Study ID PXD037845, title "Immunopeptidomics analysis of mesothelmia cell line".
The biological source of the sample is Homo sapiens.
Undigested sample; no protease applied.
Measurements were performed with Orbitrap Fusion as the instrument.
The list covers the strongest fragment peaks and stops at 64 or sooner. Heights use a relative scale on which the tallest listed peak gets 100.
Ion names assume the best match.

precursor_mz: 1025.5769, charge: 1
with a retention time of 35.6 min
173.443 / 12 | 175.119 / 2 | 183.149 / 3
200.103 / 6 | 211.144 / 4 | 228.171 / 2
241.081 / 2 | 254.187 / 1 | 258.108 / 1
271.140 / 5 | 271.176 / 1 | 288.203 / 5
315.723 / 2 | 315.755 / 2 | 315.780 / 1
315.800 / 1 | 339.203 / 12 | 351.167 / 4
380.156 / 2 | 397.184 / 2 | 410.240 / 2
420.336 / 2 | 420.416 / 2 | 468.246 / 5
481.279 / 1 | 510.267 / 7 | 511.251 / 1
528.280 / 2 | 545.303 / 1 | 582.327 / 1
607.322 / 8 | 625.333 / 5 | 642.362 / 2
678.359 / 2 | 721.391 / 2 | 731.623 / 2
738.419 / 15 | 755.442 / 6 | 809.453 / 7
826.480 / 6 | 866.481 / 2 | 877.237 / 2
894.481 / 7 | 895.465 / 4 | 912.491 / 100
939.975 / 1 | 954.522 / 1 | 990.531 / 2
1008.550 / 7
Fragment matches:
288.203  y2
545.303  y4
755.442  y6
826.480  y7
200.103  b2
271.140  b3
481.279  b5
894.481  b8
528.280  y4-NH3
738.419  y6-NH3
809.453  y7-NH3
351.167  b4-NH3
866.481  a8
1008.550  p-NH3
339.203  int. PIQ
410.240  int. QAPI
468.246  int. PIQE
Assignment: AQAPIQERL (almost certain)
Calculated monoisotopic mass: 1024.5665 Da
Precursor mass error: +3.0 ppm
Share of listed intensity explained: 34%
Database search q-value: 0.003
Species: Homo sapiens
Neutral mass: 1024.570 Da
Order not fixed by the main ion series: A1-Q2, P4-I5, Q6-E7